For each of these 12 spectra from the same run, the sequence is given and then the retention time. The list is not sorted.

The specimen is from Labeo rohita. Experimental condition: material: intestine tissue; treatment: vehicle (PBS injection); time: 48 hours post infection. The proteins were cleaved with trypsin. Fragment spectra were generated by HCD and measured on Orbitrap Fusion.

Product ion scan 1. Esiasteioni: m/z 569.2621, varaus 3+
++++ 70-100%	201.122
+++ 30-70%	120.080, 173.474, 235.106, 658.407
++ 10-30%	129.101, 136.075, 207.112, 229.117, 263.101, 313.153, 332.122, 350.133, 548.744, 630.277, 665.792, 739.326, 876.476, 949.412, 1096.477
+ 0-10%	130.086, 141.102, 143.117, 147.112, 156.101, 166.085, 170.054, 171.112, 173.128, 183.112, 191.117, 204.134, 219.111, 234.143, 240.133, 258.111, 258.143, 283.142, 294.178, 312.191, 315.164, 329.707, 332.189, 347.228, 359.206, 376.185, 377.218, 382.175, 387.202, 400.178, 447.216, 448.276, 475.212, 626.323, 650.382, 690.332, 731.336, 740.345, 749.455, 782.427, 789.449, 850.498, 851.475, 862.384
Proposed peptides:
  DIFAYFSGDKDDQGK (prob. 0.99)
Fragment assignments:
mz,ion
120.080,imm(F)
129.101,y1-H2O
130.086,y1-NH3
136.075,imm(Y)
147.112,y1
191.117,internal FA-CO
201.122,a2
204.134,y2
207.112,internal AY-CO
219.111,internal FA
229.117,b2
235.106,internal AY
315.164,y3-NH3
332.189,y3
376.185,b3
382.175,internal FAY
447.216,b4
475.212,y9++
548.744,y10++
630.277,b11++
665.792,y12++
690.332,y6
739.326,y13++
862.384,y8
949.412,y9
1096.477,y10
Looks chimeric with: DFSMPLTISK, charge 2, m/z 569.80; its peaks: y2 234.143, b2 263.101, y3 347.228, b3 350.133, y6 658.407, y7 789.449, y8 876.476
Elution time: 76.7 minutes

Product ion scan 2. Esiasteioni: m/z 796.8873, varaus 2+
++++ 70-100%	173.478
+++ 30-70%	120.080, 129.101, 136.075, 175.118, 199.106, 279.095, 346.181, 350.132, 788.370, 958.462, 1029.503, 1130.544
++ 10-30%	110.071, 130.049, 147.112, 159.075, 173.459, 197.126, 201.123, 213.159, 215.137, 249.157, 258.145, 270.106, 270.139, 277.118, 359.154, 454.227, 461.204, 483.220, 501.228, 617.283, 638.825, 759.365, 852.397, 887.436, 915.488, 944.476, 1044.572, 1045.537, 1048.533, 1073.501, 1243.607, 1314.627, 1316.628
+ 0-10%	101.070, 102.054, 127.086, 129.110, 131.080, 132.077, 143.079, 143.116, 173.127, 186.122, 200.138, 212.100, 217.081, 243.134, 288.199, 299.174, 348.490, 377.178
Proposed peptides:
  YDALTAAQNAIDGNR (prob. 0.99)
Fragment assignments:
mz,ion
101.070,imm(Q)
136.075,imm(Y)
175.118,y1
279.095,b2
346.181,y3
350.132,b3
461.204,y4
617.283,b6-H2O
759.365,y7
788.370,p-NH3++
958.462,y9
1029.503,y10
1130.544,y11
Elution time: 71.3 minutes

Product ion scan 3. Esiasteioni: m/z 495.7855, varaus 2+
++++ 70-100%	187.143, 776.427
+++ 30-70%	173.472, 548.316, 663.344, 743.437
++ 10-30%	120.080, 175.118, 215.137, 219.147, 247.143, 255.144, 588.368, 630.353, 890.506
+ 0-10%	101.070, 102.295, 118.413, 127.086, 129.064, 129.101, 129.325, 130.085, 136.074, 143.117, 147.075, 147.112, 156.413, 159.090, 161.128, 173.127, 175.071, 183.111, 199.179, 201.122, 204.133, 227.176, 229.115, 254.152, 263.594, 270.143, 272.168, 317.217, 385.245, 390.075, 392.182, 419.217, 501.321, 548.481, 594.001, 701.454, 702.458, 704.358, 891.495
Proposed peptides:
  TLLDYLPR (prob. 0.98)
Fragment assignments:
mz,ion
136.074,imm(Y)
175.118,y1
187.143,a2
199.179,internal LL-CO
201.122,internal LD-CO
215.137,b2
227.176,internal LL
229.115,internal LD
255.144,y2-NH3
272.168,y2
392.182,internal LDY
548.316,y4
663.344,y5
776.427,y6
Elution time: 78.7 minutes

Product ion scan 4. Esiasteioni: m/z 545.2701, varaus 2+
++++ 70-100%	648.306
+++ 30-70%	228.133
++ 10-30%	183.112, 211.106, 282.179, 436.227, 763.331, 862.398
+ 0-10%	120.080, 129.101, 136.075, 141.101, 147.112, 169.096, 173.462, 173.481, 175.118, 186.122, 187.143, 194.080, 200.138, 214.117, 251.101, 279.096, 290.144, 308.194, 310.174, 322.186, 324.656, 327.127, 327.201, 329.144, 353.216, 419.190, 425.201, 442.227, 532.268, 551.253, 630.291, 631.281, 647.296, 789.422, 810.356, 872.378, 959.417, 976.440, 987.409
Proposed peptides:
  LNVDPDNFR (prob. 0.99)
Fragment assignments:
mz,ion
120.080,imm(F)
175.118,y1
186.122,internal NV-CO
200.138,a2
211.106,b2-NH3
214.117,internal NV
228.133,b2
310.174,b3-NH3
322.186,y2
324.656,y5++
327.127,internal PDN
327.201,b3
329.144,internal NVD
425.201,b4-NH3
436.227,y3
442.227,b4
551.253,y4
630.291,y5-H2O
631.281,y5-NH3
648.306,y5
763.331,y6
862.398,y7
959.417,y8-NH3
976.440,y8
Elution time: 53.4 minutes

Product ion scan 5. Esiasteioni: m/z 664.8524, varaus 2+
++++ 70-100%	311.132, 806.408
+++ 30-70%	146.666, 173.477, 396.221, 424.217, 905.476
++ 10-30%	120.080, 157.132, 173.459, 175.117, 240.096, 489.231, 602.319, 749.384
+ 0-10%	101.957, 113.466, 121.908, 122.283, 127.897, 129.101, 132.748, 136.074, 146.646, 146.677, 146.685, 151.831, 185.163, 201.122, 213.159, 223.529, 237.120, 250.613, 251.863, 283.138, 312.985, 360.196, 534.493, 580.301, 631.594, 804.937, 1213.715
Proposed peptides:
  [Gln->pyro-Glu]-QQAIVGFLEANR (prob. 0.99)
Fragment assignments:
mz,ion
120.080,imm(F)
175.117,y1
185.163,internal IV-CO
213.159,internal IV
240.096,b2
283.138,a3
311.132,b3
360.196,y3
396.221,a4
424.217,b4
580.301,b6
602.319,y5
749.384,y6
806.408,y7
905.476,y8
Elution time: 96.0 minutes

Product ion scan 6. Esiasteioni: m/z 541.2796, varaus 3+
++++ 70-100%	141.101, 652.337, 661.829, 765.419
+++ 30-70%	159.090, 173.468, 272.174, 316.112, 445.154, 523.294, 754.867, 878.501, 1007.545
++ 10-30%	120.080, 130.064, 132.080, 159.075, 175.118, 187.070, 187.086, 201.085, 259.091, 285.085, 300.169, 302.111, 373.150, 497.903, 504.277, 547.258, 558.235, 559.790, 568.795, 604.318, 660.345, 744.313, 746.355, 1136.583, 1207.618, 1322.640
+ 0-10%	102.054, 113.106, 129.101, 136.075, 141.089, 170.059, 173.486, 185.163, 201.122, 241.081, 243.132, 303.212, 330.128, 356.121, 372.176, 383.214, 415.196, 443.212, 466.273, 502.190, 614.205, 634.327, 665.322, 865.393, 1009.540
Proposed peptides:
  IWDAEELLEGYKR (prob. 0.99)
Fragment assignments:
mz,ion
102.054,imm(E)
136.075,imm(Y)
159.075,internal DA-CO
159.090,imm(W)
175.118,y1
187.070,internal DA
201.085,internal AE
241.081,internal EE-H2O
243.132,internal EL
259.091,internal EE
272.174,a2
300.169,b2
302.111,internal WD
303.212,y2
316.112,internal DAE
330.128,internal AEE
372.176,internal EEL
373.150,internal WDA
383.214,y6++
415.196,b3
443.212,internal AEEL
445.154,internal DAEE
466.273,y3
502.190,internal WDAE
504.277,y8++
523.294,y4
559.790,y9-H2O++
568.795,y9++
604.318,y10++
634.327,y5-H2O
652.337,y5
661.829,y11++
744.313,b6
746.355,y12-NH3++
754.867,y12++
765.419,y6
878.501,y7
1007.545,y8
1136.583,y9
1207.618,y10
1322.640,y11
Elution time: 77.6 minutes

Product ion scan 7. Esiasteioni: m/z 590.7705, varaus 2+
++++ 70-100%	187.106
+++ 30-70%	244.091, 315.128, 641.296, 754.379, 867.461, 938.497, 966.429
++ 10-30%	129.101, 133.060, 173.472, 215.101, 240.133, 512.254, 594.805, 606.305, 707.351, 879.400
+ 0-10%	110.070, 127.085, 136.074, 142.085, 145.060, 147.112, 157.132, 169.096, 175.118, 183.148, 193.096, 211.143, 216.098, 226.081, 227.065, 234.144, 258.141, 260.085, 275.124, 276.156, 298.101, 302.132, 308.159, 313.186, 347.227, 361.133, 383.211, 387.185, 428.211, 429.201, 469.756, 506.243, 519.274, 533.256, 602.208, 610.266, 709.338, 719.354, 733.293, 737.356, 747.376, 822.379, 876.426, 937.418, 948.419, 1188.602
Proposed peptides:
  DVSGDTSGDLSK (prob. 0.99)
Fragment assignments:
mz,ion
129.101,y1-H2O
147.112,y1
187.106,a2
215.101,b2
234.144,y2
260.085,internal SGD
302.132,b3
347.227,y3
361.133,internal SGDT
519.274,y5
533.256,y11++
606.305,y6
707.351,y7
822.379,y8
879.400,y9
948.419,y10-H2O
966.429,y10
Elution time: 31.4 minutes

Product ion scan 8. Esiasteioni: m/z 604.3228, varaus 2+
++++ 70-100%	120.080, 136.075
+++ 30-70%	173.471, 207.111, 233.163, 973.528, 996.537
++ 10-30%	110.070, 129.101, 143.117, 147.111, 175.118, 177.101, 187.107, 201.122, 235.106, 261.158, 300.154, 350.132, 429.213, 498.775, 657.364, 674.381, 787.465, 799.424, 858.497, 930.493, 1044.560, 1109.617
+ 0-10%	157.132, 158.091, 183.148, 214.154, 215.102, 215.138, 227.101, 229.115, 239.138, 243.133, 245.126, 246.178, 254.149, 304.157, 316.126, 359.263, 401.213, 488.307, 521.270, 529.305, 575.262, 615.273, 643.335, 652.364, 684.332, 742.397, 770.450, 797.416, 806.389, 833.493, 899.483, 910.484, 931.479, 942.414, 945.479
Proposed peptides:
  YADALWEIVK (prob. 0.99)
Fragment assignments:
mz,ion
129.101,y1-H2O
136.075,imm(Y)
147.111,y1
207.111,a2
235.106,b2
246.178,y2
300.154,internal DAL
350.132,b3
359.263,y3
429.213,internal LWE
488.307,y4
674.381,y5
787.465,y6
858.497,y7
973.528,y8
1044.560,y9
Elution time: 81.7 minutes

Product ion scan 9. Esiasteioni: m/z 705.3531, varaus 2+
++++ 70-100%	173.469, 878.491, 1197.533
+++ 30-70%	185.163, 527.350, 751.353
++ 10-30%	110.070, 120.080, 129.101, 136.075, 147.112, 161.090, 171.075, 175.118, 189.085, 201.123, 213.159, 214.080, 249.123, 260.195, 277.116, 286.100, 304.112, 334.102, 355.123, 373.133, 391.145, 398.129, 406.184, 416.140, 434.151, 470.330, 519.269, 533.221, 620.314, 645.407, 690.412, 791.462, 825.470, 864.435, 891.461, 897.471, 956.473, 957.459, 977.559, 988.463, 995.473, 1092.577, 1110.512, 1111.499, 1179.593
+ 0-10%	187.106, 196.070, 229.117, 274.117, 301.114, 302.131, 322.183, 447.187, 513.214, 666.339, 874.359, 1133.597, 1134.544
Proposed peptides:
  IVSDMLMTIC[Carbamidomethyl]AR (prob. 0.99)
Fragment assignments:
mz,ion
175.118,y1
185.163,a2
213.159,b2
302.131,internal VSD
334.102,internal SDM
406.184,y3
447.187,internal SDML
519.269,y4
620.314,y5
751.353,y6
864.435,y7
995.473,y8
1110.512,y9
1197.533,y10
Elution time: 75.5 minutes

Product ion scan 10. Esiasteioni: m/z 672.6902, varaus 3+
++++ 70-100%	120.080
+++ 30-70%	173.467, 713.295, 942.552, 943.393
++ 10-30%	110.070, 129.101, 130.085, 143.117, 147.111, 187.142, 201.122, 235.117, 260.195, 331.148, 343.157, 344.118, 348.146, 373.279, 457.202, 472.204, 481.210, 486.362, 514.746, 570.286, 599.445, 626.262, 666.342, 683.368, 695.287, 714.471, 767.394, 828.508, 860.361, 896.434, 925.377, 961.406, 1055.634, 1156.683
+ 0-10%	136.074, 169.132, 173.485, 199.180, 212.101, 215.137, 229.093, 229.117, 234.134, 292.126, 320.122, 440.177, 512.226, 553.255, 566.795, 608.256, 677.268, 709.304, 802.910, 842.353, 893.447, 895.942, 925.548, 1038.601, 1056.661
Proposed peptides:
  HPNYNSFTINNDILLIK (prob. 0.99)
Fragment assignments:
mz,ion
110.070,imm(H)
120.080,imm(F)
129.101,y1-H2O
130.085,y1-NH3
136.074,imm(Y)
147.111,y1
187.142,y3++
201.122,internal DI-CO
212.101,internal PN
215.137,internal TI
229.093,internal NN
229.117,internal DI
235.117,b2
260.195,y2
331.148,b3-H2O
343.157,internal NDI
344.118,internal NND
348.146,b6-H2O++
373.279,y3
457.202,internal INND
472.204,b8-H2O++
481.210,b8++
486.362,y4
512.226,b4
599.445,y5
608.256,b5-H2O
626.262,b5
695.287,b6-H2O
709.304,b12++
713.295,b6
714.471,y6
828.508,y7
842.353,b7-H2O
860.361,b7
942.552,y8
943.393,b8-H2O
961.406,b8
1038.601,y9-NH3
1055.634,y9
1156.683,y10
Elution time: 75.9 minutes

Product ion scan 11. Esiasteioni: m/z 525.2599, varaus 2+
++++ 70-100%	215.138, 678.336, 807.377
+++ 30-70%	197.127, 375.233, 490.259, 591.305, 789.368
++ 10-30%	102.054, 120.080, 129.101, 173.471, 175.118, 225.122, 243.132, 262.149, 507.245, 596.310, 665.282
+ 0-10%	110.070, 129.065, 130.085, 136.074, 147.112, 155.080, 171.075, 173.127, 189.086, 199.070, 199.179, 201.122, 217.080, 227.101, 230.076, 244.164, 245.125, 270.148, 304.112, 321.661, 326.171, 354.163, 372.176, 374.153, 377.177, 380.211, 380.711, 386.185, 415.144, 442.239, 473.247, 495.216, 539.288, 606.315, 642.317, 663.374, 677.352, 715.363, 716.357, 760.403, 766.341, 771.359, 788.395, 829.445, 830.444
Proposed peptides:
  EIESTDLSR (prob. 0.99)
Fragment assignments:
mz,ion
102.054,a1
171.075,internal ST-H2O
173.127,internal LS-CO
175.118,y1
189.086,internal ST
199.070,internal ES-H2O
201.122,internal LS
215.138,a2
217.080,internal ES
225.122,b2-H2O
243.132,b2
245.125,y2-NH3
262.149,y2
304.112,internal STD
354.163,b3-H2O
372.176,b3
375.233,y3
490.259,y4
591.305,y5
678.336,y6
789.368,y7-H2O
807.377,y7
Elution time: 34.1 minutes

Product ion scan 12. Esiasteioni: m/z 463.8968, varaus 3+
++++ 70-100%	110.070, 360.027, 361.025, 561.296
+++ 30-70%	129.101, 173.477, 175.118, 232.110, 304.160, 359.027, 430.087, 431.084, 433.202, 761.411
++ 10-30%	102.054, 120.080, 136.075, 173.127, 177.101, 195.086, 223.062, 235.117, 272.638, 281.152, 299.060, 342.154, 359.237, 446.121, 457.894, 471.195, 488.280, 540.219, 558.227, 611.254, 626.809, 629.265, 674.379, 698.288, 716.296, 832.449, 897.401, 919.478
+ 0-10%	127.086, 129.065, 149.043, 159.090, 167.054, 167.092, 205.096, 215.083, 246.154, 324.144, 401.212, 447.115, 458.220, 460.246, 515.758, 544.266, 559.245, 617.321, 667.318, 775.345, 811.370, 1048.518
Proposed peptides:
  HGFESASIKEER (prob. 0.99)
Fragment assignments:
mz,ion
102.054,imm(E)
110.070,imm(H)
120.080,imm(F)
167.092,a2
175.118,y1
177.101,internal GF-CO
195.086,b2
205.096,internal GF
272.638,y4-NH3++
281.152,y4++
304.160,y2
324.144,b3-H2O
342.154,b3
433.202,y3
457.894,p-H2O+++
458.220,p-NH3+++
460.246,y8++
471.195,b4
515.758,y9-H2O++
540.219,b5-H2O
544.266,y4-NH3
558.227,b5
561.296,y4
611.254,b6-H2O
626.809,y11++
629.265,b6
674.379,y5
698.288,b7-H2O
716.296,b7
761.411,y6
811.370,b8-H2O
832.449,y7
919.478,y8
1048.518,y9
Elution time: 24.3 minutes